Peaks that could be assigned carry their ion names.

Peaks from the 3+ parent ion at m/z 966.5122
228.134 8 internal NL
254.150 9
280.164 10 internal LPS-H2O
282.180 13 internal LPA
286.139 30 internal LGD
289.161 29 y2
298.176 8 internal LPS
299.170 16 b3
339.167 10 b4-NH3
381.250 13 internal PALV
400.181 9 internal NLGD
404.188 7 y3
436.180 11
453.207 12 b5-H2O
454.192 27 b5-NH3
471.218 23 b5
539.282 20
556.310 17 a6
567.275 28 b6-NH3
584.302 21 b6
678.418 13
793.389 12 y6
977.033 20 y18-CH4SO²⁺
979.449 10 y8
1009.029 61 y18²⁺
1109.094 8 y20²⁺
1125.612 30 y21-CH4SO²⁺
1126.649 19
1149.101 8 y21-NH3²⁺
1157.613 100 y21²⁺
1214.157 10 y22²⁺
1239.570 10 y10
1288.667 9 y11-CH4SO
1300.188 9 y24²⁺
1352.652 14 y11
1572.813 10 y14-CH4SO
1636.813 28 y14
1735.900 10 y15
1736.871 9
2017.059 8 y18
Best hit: ANLGDLPSLPALVGQVLLM(ox)ADFNKDNR
Match confidence: 99%
Modifications: oxidation on M19
Formula: C127H209N35O40S
Theoretical neutral mass: 2896.5117 Da
Mass error: +1.1 ppm
Matched intensity: 89%
Source protein: Divergent protein kinase domain 1B (DIPK1B, Q5VUD6)
Protein positions: 162-188
Organism: Homo sapiens
Precursor neutral mass: 2896.515 Da

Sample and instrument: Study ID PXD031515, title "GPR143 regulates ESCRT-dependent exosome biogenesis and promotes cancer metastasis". The biological source of the sample is Homo sapiens. Analysis was carried out on Q Exactive.